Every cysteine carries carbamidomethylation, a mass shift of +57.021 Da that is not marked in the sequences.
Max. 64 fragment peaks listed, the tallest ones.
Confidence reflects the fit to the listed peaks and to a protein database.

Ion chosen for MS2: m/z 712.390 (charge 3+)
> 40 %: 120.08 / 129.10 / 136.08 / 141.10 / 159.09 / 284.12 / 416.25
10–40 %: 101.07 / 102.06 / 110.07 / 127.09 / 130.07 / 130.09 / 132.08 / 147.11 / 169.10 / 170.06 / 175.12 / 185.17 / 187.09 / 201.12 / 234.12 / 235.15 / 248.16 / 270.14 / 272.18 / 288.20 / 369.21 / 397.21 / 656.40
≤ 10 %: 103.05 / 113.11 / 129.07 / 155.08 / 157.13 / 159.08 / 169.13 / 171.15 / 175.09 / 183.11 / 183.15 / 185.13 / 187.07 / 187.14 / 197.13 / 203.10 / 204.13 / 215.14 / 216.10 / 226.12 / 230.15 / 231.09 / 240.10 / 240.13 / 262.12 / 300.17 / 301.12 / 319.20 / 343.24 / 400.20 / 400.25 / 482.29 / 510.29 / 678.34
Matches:
- VYKNWVFTEQALPADLIK 0.60
Observed mass: 2134.148 Da
Peak annotations: 101.07 = immonium Q; 102.06 = immonium E; 120.08 = immonium F; 129.10 = y1-H2O; 130.09 = y1-NH3; 136.08 = immonium Y; 147.11 = y1; 159.09 = immonium W; 187.14 = y3^2+; 235.15 = a2; 284.12 = int(PAD); 397.21 = int(LPAD); 400.20 = int(NWV); 510.29 = int(PADLI); 656.40 = y6

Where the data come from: Cleavage enzyme: trypsin. Fragmentation used: HCD.